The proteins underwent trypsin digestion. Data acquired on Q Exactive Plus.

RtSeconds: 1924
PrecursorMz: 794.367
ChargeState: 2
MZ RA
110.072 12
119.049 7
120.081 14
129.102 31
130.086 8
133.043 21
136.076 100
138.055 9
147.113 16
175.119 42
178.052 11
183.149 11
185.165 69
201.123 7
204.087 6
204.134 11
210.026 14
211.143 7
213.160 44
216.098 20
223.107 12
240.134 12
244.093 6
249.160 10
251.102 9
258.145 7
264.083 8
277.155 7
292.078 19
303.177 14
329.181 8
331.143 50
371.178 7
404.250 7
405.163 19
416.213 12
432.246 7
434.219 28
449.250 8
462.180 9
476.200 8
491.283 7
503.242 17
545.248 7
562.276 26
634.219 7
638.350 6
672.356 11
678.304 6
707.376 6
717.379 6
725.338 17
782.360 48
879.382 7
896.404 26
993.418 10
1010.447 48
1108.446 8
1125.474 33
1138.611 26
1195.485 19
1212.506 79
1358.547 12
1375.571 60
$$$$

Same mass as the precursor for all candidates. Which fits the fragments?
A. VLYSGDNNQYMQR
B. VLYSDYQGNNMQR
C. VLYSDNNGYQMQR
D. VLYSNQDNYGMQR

C; VLYSDNNGYQMQR.

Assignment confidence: high
Peak assignments: 136.076 (imm. Y); 175.119 (y1); 185.165 (a2); 213.160 (b2); 223.107 (internal-YS-CO); 249.160 (internal-LY-CO); 251.102 (internal-YS); 277.155 (internal-LY); 303.177 (y2); 434.219 (y3); 545.248 (y4-NH3); 562.276 (y4); 725.338 (y5); 782.360 (y6); 879.382 (y7-NH3); 896.404 (y7); 993.418 (y8-NH3); 1010.447 (y8); 1108.446 (y9-NH3); 1125.474 (y9); 1195.485 (y10-NH3); 1212.506 (y10); 1358.547 (y11-NH3); 1375.571 (y11)